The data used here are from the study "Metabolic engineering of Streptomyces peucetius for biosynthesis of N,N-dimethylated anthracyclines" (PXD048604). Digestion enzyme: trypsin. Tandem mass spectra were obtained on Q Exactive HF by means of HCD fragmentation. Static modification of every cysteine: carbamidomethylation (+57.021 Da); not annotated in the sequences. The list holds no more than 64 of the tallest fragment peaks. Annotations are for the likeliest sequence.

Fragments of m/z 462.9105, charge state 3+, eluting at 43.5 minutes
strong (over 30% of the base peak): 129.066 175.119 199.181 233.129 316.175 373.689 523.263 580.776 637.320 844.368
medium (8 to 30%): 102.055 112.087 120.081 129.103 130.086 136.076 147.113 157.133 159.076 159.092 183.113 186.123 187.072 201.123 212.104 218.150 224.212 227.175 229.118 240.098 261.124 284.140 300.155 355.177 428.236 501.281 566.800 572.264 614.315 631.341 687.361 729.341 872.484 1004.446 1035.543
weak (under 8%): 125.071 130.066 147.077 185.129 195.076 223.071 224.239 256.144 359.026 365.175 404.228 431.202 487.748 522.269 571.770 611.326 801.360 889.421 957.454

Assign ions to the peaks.
175.119,y(1)+
631.341,y(4)+
316.175,y(4)++
373.689,y(5)++
431.202,y(6)++
487.748,y(7)++
523.263,y(8)++
580.776,y(9)++
637.320,y(10)++
227.175,b(2)+
428.236,y(3)-NH3+
614.315,y(4)-NH3+
729.341,y(5)-NH3+
365.175,y(5)-NH3++
844.368,y(6)-NH3+
957.454,y(7)-NH3+
571.770,y(9)-H2O++
572.264,y(9)-NH3++
199.181,a(2)+
157.133,internal AI-CO
159.076,internal DA-CO
185.129,internal AI
187.072,internal DA
201.123,internal LD-CO
229.118,internal LD
300.155,internal LDA
112.087,immonium R-NH3
159.092,immonium W

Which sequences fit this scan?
{"ILDAIDDWNRR": "secure, 99%"}
Likely co-fragmented peptide: EQPYGKWPWAK [z=3] - y(1)+ 147.113, y(2)+ 218.150, y(3)+ 404.228, y(4)+ 501.281, y(5)+ 687.361, y(7)+ 872.484, b(7)+ 889.421, y(8)+ 1035.543